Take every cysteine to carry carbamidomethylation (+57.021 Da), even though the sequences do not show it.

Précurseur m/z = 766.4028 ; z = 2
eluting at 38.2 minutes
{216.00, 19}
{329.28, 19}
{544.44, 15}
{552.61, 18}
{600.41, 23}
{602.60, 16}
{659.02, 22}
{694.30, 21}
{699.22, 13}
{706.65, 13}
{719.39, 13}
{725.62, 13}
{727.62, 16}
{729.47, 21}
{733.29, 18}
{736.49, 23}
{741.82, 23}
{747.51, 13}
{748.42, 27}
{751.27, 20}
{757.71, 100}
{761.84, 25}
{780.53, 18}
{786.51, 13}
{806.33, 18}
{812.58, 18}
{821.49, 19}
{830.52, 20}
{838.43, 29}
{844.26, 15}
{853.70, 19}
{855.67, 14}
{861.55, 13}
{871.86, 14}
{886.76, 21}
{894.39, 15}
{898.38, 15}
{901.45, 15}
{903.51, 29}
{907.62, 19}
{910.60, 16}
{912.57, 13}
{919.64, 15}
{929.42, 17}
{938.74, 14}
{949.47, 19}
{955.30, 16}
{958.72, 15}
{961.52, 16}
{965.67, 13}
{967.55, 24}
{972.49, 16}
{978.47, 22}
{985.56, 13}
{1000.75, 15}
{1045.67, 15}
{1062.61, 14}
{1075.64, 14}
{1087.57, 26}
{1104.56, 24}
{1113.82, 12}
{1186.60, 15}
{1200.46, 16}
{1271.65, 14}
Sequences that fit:
- TNIVHESYIGRSR, near certain, 99%
Theoretical neutral mass: 1530.7903 Da | Cleavages seen: 6 of 12 | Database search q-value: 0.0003 | Source protein: Myelin-associated glycoprotein isoform X1 (MAG, A0ABM5ERB8)
Ion assignments: 216.00 = b2, 329.28 = b3, 659.02 = y11²⁺, 694.30 = b6, 751.27 = y6, 757.71 = precursor-H2O²⁺, 838.43 = y7, 949.47 = y8-H2O, 967.55 = y8, 1104.56 = y9, 1186.60 = y10-NH3

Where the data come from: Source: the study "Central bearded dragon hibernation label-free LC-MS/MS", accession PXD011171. Sample: Pogona vitticeps. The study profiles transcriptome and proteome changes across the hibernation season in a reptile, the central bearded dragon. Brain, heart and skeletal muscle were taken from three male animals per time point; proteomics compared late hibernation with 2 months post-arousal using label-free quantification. Digestion: trypsin. Instrument = Orbitrap Fusion Lumos. The fragment scans are low resolution (about ±0.5 m/z).